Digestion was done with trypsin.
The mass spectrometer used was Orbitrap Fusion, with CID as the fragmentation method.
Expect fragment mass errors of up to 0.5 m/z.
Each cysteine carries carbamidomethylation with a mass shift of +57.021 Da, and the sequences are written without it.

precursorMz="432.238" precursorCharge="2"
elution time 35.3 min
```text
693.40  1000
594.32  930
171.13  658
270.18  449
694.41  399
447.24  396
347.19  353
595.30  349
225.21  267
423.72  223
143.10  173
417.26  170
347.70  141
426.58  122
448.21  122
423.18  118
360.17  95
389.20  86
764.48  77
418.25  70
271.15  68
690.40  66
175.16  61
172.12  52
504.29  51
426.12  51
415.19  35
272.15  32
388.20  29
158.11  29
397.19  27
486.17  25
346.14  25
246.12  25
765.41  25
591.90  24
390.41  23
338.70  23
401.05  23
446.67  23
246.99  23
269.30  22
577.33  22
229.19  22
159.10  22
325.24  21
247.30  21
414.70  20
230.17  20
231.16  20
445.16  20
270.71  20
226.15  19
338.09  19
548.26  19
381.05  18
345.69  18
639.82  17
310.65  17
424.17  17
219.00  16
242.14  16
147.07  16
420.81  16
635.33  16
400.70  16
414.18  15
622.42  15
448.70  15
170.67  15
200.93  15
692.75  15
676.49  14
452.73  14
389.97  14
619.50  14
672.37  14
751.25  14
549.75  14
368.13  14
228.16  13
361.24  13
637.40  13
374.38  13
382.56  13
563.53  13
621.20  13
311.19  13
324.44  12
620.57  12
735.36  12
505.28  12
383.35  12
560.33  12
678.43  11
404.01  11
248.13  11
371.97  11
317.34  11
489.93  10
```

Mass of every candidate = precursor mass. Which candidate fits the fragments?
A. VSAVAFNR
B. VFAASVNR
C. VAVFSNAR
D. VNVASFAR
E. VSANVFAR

The answer is VAVFSNAR, option C. b and y ions matched to peaks: 4 for A, 6 for B, 13 for C, 5 for D and 7 for E.

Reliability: 99%
Identified fragments:
* 143.10 = a2
* 158.11 = y1-NH3
* 171.13 = b2
* 175.16 = y1
* 229.19 = y2-NH3
* 246.12 = y2
* 270.18 = b3
* 347.19 = y6++
* 360.17 = y3
* 361.24 = y3 iso1
* 389.20 = a4
* 417.26 = b4
* 423.18 = parent-H2O++
* 447.24 = y4
* 448.21 = y4 iso1
* 504.29 = b5
* 505.28 = b5 iso1
* 577.33 = y5-NH3
* 594.32 = y5
* 595.30 = y5 iso1
* 693.40 = y6
* 694.41 = y6 iso1
* 764.48 = y7
* 765.41 = y7 iso1